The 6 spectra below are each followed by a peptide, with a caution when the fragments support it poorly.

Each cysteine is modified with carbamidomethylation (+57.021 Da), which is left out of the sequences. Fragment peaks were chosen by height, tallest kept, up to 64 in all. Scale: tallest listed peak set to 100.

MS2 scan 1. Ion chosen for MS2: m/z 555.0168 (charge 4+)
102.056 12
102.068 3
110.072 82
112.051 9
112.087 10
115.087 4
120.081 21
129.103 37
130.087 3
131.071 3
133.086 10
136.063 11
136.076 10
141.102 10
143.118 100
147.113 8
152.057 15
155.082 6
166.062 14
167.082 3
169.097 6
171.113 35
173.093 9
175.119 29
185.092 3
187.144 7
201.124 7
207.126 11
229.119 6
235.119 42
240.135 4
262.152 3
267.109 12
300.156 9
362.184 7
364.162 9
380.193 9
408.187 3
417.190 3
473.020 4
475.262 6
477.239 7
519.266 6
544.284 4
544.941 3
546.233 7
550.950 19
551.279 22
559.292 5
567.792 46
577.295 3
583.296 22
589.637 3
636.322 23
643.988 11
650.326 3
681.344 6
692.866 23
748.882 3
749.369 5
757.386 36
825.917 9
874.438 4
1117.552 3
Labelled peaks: imm. E (102.06); imm. H (110.07); imm. R-NH3 (112.09); int(AP-CO) (141.10); a(2) (143.12); int(AP) (169.10); b(2) (171.11); y(1) (175.12); int(VE-CO) (201.12); int(PH-CO) (207.13); int(VE) (229.12); int(PH) (235.12); y(2) (262.15); int(HE) (267.11); b(3) (300.16); int(HEI-H2O) (362.18); int(PHE) (364.16); int(HEI) (380.19); y(4) (475.26); y(9)-H3PO4++ (519.27); y(5)-H3PO4 (544.28); b(11)-H2O++ (567.79); y(11)-H3PO4++ (636.32); y(6)-H3PO4 (681.34); y(12)-H3PO4++ (692.87); y(13)-H3PO4++ (757.39); y(14)-H3PO4++ (825.92); y(15)-H3PO4++ (874.44)
Proposed sequence: AVEAPHEIHPAERHS(ph)NVSR with an M+1 precursor
Reliability: 98%

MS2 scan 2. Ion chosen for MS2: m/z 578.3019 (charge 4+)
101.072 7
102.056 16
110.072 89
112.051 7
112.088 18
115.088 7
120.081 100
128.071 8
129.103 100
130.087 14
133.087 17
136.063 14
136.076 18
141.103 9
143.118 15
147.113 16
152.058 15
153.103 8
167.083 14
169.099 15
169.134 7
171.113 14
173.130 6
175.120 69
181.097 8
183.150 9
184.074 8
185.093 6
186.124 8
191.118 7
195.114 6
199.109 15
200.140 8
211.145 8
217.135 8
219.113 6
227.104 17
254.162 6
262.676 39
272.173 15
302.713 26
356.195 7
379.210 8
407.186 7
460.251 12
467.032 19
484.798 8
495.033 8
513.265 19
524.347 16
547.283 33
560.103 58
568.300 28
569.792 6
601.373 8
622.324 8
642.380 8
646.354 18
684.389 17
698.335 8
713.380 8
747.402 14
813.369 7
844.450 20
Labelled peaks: none made
Proposed sequence: unassigned

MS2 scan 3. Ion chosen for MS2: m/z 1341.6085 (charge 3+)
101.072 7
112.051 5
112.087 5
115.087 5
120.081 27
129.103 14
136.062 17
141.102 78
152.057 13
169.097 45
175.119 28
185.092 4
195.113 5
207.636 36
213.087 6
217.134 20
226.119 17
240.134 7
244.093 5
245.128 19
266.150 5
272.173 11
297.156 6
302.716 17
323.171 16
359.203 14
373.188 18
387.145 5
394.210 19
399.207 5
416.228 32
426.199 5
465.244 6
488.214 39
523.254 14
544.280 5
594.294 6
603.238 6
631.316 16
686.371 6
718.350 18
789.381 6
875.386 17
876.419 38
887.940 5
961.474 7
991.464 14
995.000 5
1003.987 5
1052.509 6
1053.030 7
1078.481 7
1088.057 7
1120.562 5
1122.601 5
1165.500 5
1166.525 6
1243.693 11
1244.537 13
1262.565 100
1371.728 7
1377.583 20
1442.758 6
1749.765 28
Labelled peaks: none made
Proposed sequence: no reliable match

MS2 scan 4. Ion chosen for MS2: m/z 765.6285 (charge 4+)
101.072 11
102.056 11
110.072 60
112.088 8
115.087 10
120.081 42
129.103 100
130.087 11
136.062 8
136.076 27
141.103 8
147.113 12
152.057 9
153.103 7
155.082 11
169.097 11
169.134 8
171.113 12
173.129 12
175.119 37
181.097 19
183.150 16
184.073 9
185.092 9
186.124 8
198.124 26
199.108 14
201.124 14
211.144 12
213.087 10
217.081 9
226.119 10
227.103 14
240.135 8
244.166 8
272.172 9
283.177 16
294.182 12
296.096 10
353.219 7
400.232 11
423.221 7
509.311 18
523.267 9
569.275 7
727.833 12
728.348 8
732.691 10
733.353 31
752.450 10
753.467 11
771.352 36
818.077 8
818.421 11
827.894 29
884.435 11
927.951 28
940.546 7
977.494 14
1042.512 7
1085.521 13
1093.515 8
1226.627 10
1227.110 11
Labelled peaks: none made
Proposed sequence: unknown

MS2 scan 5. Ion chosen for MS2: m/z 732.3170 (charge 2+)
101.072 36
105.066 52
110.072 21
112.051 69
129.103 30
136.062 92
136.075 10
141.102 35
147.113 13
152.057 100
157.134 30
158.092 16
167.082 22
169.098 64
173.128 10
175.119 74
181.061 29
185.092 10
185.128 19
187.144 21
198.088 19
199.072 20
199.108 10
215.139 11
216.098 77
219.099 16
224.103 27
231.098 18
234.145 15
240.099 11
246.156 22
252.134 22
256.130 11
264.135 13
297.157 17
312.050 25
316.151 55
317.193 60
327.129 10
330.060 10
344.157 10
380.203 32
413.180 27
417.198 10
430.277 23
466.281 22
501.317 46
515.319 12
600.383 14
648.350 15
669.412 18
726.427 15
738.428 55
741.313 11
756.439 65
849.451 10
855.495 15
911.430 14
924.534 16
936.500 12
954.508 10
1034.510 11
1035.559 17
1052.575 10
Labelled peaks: imm. Q (101.07); y(1)-NH3 (158.09); y(1) (175.12); b(2)-H2O (198.09); b(2)-NH3 (199.07); b(2) (216.10); y(2) (246.16); y(3) (317.19); b(3)-NH3 (327.13); b(3) (344.16); b(4)-H3PO4 (413.18); y(4) (430.28); y(5) (501.32); y(6) (600.38); y(8)-H3PO4 (756.44)
Proposed sequence: SQQS(ph)VSS(ph)VAIAAR
Reliability: 90%
Alternative assignments: SQQS(ph)VS(ph)SVAIAAR 10%

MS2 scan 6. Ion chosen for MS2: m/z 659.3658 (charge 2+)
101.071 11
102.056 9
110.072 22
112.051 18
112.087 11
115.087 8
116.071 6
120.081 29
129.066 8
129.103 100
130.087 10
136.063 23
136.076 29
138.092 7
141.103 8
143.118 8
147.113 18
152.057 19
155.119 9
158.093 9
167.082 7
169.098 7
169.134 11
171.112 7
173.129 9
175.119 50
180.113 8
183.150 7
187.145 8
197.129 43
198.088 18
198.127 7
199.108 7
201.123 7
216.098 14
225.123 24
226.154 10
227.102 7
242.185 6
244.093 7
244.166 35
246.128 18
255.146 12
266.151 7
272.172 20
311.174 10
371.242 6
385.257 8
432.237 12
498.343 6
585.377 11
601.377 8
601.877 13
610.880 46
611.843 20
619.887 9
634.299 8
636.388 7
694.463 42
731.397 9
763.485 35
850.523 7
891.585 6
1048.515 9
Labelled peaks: a(1) (101.07); imm. R-NH3 (112.09); y(1)-NH3 (158.09); y(1) (175.12); b(2)-H2O (198.09); b(2) (216.10); y(2)-NH3 (255.15); y(2) (272.17); b(3)-H2O (311.17); y(3) (385.26); y(4) (498.34); y(6) (694.46); y(7)-H3PO4 (763.49); y(8)-H3PO4 (891.59)
Proposed sequence: QSIKS(ph)PVLLPR
Reliability: 99%

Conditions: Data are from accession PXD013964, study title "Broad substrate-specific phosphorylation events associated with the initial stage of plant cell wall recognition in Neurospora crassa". Sampled organism(s): Neurospora crassa. Acquired on Q Exactive.